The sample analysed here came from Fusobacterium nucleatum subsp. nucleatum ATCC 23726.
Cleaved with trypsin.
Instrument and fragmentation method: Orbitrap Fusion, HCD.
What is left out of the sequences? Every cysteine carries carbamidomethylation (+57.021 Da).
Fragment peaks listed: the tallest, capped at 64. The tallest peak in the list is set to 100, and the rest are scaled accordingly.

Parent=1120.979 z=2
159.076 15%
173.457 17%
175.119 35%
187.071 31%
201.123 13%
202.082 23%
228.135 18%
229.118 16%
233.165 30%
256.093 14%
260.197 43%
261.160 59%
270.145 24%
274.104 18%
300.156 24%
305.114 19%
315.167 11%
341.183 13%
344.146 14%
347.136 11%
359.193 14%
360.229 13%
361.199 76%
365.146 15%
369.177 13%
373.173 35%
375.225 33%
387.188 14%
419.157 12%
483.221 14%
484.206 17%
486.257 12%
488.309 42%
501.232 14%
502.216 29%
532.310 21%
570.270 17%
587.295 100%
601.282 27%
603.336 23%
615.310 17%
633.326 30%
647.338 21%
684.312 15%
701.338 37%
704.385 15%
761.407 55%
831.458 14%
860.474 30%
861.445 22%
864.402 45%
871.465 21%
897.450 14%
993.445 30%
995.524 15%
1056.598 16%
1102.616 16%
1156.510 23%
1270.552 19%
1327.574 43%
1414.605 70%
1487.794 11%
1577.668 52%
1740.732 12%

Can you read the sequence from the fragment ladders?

From precursor m/z 1120.979 and charge 2+, the neutral mass comes to 2239.943 Da.

y-ion series, C-terminus onward, starting at 19.018 (water plus a proton):
y1 175.119: +156.101 = R
y2 361.199: +186.080 = W
y4 587.295: +226.096 = a gap (could be E + P, in either order)
y5 701.338: +114.043 = N
y6 864.402: +163.064 = Y
y7 993.445: +129.043 = E
y8 1156.510: +163.065 = Y
y9 1270.552: +114.042 = N
y10 1327.574: +57.022 = G
y11 1414.605: +87.031 = S
y12 1577.668: +163.063 = Y
y13 1740.732: +163.064 = Y
Gap between the last y ion and the whole peptide (MH+): 500.22 = a gap (residues unknown)

b ladder from the N-terminus, baseline proton = 1.007:
b ion 187.071: +186.064 = a gap (could be W, or A + D, or E + G, in either order)
b ion 300.156: +113.085 = L/I
b ion 501.232: +201.076 = a gap (could be N + S, in either order)

Partial sequence: (186.064 Da)L(201.076 Da)YYSGNYEYN(226.096 Da)WR. L is written for L/I.

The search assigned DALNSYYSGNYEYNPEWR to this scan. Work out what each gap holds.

186.064 Da is DA, whose residues add up to 186.064.
201.076 Da is NS, whose residues add up to 201.075.
226.096 Da is PE, whose residues add up to 226.095.
Calculated mass 2239.945 Da; observed 2239.943 Da.

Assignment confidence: highly likely
Fragment matches:
a2: 159.076
y1: 175.119
b2: 187.071
int(NS): 202.082
int(LN): 228.135
b3: 300.156
int(LNS): 315.167
int(NSY-H2O): 347.136
y2: 361.199
int(NSY): 365.146
b5-H2O: 483.221
b5-NH3: 484.206
b5: 501.232
y4-NH3: 570.270
y4: 587.295
y5-NH3: 684.312
y5: 701.338
y6: 864.402
y7: 993.445
y8: 1156.510
y9: 1270.552
y10: 1327.574
y11: 1414.605
y12: 1577.668
y13: 1740.732